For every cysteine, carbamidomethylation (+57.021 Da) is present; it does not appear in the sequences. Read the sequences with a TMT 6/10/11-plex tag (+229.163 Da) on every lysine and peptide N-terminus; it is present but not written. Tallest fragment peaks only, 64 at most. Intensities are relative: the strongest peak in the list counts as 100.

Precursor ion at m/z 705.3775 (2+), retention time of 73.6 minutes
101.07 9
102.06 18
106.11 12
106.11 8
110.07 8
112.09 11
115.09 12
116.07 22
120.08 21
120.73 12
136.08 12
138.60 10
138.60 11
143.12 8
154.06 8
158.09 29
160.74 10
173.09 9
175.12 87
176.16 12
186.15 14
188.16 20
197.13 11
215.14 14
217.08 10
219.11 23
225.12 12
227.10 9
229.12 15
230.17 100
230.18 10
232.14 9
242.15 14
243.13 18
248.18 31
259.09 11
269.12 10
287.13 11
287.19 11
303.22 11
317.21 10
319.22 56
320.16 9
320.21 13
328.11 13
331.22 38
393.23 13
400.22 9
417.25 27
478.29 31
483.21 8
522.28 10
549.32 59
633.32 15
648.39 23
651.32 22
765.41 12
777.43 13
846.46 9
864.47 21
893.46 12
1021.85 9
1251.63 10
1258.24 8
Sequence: TFAVESELER
Chance of being right: 0.99
Elemental formula: C59[13C]4H101N14[15N]O21 | Precursor mass error: +0.2 ppm | Residues the ladder does not order: L8-E9
Ions assigned: Imm-E (102.06), Imm-R-NH3 (112.09), Imm-F (120.08), y1-NH3 (158.09), y1 (175.12), intact tag (230.17), y2-NH3 (287.13), a1 (303.22), b1 (331.22), y3-NH3 (400.22), y3 (417.25), b2 (478.29), b3 (549.32), y5 (633.32), b4 (648.39), b5 (777.43), b6-H2O (846.46), b6 (864.47)

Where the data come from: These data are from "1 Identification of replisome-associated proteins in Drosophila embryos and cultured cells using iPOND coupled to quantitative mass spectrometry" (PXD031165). The analysed material came from Drosophila melanogaster. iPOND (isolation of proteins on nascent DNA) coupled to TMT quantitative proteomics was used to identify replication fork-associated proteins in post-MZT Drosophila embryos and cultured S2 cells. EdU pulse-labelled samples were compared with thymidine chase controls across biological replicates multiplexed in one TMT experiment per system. Conditions of this sample: material: whole embryos; time: 3-5 h after egg laying (post-MZT); extract: iPOND streptavidin pull-down of EdU-labelled nascent chromatin; multiplexed conditions: EdU pulse and thymidine chase replicates. Proteolysis was carried out with trypsin. The fragmentation method was HCD.